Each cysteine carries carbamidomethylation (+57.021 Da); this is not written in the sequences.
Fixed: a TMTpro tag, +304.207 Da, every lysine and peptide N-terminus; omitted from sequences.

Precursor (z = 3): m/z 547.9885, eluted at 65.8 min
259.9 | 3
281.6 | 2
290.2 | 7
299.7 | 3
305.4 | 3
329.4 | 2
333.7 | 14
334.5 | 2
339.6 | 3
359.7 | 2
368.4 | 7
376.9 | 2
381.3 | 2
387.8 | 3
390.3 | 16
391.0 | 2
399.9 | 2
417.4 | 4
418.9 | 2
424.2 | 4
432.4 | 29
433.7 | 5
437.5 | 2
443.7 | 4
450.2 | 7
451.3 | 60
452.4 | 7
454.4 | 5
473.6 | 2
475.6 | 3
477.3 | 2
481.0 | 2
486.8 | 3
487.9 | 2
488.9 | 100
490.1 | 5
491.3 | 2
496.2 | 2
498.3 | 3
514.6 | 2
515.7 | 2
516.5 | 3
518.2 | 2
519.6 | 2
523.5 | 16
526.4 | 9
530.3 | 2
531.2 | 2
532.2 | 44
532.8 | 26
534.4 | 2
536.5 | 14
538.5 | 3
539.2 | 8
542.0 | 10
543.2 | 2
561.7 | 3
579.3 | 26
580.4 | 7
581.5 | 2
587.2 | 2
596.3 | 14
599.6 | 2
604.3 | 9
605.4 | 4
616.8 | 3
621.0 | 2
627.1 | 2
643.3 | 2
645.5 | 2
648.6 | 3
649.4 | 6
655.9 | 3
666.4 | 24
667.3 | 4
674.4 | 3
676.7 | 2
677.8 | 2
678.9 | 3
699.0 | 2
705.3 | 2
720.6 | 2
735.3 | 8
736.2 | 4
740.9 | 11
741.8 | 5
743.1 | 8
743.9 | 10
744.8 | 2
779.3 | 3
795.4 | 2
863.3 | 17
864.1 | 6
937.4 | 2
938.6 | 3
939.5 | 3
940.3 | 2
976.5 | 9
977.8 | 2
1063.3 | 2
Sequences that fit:
- T[Formyl]VAMQISQK - 0.90
Mods: formylation on T1
Fragment ions: 333.7 (y3++), 390.3 (y4++), 432.4 (b5++), 451.3 (y1), 452.4 (y1 M+1), 454.4 (y5++), 488.9 (b6++), 523.5 (b7-H2O++), 532.2 (b7++), 542.0 (precursor-H2O+++), 579.3 (y2), 580.4 (y2 M+1), 604.3 (b3), 605.4 (b3 M+1), 666.4 (y3), 667.3 (y3 M+1), 735.3 (b4), 736.2 (b4 M+1), 863.3 (b5), 864.1 (b5 M+1), 976.5 (b6)

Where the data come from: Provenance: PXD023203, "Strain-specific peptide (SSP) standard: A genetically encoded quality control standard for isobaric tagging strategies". The sample was sourced from Mus musculus. Conditions of this sample: material: liver; mixed channels: liver from 8 mouse strains (129S1/SvImJ, A/J, C57BL/6J, CAST/EiJ, NOD/ShiLtJ, NZO/HlLtJ, PWK/PhJ, WSB/EiJ). Cleavage enzyme: trypsin. The mass spectrometer used was Orbitrap Eclipse, with CID as the fragmentation method. Fragment masses are of low resolution, good to about 0.5 m/z.